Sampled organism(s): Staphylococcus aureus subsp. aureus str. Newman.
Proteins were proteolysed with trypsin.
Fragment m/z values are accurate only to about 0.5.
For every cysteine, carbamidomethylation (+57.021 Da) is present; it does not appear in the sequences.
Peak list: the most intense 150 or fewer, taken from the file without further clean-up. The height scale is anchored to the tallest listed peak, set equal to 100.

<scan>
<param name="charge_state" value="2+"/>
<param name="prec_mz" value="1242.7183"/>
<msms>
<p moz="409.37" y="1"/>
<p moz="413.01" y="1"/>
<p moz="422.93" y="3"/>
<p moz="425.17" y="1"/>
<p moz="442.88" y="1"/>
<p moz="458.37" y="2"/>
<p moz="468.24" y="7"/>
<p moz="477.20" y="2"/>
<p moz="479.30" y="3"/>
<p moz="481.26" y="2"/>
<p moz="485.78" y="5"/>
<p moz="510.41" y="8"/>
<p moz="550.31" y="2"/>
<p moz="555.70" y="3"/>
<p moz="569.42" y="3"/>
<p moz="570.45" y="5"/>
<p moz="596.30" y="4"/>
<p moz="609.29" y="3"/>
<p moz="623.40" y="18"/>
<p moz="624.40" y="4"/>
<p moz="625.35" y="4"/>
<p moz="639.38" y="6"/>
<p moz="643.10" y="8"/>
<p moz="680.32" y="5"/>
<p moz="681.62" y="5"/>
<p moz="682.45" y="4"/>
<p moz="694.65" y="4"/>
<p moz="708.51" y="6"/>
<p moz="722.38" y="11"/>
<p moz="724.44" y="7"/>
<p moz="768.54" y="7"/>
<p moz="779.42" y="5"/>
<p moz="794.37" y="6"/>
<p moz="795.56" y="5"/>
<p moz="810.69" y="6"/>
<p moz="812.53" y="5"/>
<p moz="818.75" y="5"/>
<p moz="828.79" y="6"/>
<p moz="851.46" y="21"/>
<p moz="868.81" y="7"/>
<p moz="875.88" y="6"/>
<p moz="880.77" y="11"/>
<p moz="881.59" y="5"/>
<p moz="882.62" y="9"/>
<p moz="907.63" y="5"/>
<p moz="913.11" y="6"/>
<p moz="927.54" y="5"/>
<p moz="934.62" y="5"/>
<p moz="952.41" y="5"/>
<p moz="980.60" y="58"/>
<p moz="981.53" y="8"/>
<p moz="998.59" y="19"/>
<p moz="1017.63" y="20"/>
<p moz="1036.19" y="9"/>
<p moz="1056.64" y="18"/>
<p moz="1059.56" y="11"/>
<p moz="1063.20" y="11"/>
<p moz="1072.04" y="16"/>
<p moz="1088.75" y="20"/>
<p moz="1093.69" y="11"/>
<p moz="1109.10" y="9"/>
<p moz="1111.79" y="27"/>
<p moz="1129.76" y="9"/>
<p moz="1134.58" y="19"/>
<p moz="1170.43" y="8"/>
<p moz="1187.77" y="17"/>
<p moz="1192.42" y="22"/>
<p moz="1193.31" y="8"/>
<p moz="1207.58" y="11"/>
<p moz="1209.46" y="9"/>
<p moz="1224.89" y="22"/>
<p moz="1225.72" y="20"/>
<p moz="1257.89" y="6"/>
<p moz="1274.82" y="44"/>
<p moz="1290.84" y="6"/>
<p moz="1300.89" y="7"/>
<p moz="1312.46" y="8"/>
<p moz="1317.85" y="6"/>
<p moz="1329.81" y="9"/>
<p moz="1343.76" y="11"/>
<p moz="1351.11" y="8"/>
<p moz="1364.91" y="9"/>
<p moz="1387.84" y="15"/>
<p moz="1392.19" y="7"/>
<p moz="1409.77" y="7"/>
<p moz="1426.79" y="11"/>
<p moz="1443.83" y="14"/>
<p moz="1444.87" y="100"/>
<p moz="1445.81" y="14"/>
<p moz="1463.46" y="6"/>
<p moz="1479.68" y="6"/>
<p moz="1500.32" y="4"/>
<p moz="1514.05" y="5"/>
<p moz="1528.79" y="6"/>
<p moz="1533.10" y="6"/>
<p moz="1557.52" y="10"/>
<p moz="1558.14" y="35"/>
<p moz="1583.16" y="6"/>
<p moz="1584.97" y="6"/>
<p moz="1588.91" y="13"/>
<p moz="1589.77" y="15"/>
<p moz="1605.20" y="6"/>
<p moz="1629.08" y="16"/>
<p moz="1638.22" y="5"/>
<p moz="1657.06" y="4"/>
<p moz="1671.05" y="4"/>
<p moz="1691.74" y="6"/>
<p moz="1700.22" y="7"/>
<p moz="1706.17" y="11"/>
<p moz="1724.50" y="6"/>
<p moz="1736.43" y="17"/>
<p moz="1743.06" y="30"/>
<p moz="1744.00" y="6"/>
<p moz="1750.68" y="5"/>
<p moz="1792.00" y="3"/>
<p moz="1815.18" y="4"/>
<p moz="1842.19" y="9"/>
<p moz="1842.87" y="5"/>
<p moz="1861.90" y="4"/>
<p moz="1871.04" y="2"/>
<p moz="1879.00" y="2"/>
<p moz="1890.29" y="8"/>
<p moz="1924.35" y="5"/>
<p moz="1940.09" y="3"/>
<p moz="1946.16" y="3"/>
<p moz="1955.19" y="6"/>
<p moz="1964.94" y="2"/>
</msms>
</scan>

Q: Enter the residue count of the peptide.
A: It has 24 residues.

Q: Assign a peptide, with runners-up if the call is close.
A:
1. LVETSLVNAIGISVAHTALNLNVK(+8): secure, 99%

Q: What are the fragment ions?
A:
ion	m/z
y4	481.26
b6-H2O	625.35
y6	708.51
b7-H2O	724.44
b9	927.54
y9	1017.63
y21-H2O²⁺	1063.20
y10	1088.75
y11	1187.77
y12	1274.82
y13	1387.84
y14	1444.87
y14 M+1	1445.81
y15	1558.14
y16	1629.08
y17	1743.06
y17 M+1	1744.00
y18	1842.19
y19	1955.19

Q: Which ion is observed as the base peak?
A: m/z 1444.87 = y14; the last 14 residues (GISVAHTALNLNVK), charge 1+.

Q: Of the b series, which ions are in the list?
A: b9.